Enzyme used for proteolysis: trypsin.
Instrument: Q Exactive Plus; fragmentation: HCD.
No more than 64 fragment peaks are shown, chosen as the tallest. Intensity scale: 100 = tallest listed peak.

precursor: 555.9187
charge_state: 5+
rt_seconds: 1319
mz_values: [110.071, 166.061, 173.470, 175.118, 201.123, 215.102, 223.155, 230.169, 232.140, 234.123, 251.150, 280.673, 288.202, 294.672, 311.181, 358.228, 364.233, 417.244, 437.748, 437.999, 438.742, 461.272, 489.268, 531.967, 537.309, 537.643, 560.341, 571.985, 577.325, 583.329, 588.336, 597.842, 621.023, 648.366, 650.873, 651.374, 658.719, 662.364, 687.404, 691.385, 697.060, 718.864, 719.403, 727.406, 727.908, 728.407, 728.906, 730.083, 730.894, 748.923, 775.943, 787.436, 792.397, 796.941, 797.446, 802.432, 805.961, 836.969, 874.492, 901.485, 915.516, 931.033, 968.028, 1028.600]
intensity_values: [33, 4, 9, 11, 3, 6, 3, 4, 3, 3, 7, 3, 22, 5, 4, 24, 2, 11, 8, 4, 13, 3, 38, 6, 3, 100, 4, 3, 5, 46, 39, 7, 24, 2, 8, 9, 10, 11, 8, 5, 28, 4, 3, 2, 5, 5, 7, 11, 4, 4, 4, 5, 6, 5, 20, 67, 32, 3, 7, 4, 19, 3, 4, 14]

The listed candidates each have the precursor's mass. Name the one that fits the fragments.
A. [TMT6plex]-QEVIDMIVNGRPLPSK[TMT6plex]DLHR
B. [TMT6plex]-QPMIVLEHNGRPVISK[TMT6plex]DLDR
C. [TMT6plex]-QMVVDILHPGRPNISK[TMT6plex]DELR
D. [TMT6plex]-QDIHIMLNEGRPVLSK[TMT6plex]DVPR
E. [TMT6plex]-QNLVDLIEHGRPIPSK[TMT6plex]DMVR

C: [TMT6plex]-QMVVDILHPGRPNISK[TMT6plex]DELR.

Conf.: very high
Fragment annotation: imm(H) (110.071) | y1 (175.118) | int(IS) (201.123) | int(VD) (215.102) | int(LH-CO) (223.155) | whole tag (230.169) | int(LH) (251.150) | y2 (288.202) | int(PGR) (311.181) | b1 (358.228) | int(ILH) (364.233) | y3 (417.244) | a2 (461.272) | b2 (489.268) | y12(3+) (537.643) | a3 (560.341) | b8(2+) (583.329) | b3 (588.336) | y14(3+) (621.023) | y9(2+) (650.873) | y9(2+) 13C (651.374) | y15(3+) (658.719) | b4 (687.404) | y16(3+) (697.060) | y17(3+) (730.083) | y11-NH3(2+) (748.923) | y12-NH3(2+) (797.446) | b5 (802.432) | y12(2+) (805.961) | y13(2+) (874.492) | b6 (915.516) | y14(2+) (931.033) | b7 (1028.600)